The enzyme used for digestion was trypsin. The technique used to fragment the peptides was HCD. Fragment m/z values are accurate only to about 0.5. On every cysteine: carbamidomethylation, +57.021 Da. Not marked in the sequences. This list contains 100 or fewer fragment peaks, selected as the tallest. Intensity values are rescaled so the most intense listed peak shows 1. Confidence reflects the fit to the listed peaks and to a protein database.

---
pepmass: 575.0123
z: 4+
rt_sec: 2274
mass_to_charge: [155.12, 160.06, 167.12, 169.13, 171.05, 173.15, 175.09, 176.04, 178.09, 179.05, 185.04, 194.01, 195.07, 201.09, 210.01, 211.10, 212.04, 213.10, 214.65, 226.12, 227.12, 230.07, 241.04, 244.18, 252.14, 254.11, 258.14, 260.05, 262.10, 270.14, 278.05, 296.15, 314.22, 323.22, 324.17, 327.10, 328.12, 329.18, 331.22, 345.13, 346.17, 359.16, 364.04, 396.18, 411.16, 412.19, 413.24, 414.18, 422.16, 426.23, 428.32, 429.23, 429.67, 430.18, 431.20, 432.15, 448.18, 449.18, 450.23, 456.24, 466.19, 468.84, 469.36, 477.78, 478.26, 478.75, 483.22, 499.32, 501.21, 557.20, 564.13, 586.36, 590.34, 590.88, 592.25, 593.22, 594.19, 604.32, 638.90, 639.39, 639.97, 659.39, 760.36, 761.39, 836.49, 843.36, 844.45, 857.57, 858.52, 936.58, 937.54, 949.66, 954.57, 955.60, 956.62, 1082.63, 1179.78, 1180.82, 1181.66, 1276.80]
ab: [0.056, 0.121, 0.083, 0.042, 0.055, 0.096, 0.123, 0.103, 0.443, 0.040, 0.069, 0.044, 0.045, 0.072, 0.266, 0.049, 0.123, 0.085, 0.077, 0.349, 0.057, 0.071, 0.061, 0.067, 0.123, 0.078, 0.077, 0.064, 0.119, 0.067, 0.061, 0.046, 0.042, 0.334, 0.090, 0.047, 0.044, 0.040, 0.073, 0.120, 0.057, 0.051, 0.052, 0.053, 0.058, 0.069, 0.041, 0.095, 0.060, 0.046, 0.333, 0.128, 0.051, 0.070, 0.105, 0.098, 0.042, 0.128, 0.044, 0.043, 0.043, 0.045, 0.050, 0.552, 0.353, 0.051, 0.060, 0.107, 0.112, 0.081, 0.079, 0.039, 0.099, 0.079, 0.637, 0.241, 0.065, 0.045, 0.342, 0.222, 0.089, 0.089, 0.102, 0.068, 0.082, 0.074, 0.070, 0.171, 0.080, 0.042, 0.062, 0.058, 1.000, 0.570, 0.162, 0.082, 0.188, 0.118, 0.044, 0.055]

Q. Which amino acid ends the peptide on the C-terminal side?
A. Arginine (R).

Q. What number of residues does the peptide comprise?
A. Length: 21 residues.

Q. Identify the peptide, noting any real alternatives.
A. CPSSCPATCPPKPPTCAPGVR [confident]

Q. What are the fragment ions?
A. [(175.09, "y1"), (331.22, "y3"), (428.32, "y4"), (499.32, "y5"), (659.39, "y6"), (857.57, "y8"), (954.57, "y9"), (477.78, "y9(2+)"), (1082.63, "y10"), (1179.78, "y11"), (590.34, "y11(2+)"), (1276.80, "y12"), (638.90, "y12(2+)"), (258.14, "b2"), (345.13, "b3"), (173.15, "b3(2+)"), (592.25, "b5"), (314.22, "y3-NH3"), (936.58, "y9-H2O"), (937.54, "y9-NH3"), (414.18, "b4-H2O"), (843.36, "b8-H2O"), (230.07, "a2"), (760.36, "y7 or b7"), (429.23, "y4 M+1"), (593.22, "b5 M+1"), (858.52, "y8 M+1"), (955.60, "y9 M+1"), (1180.82, "y11 M+1")]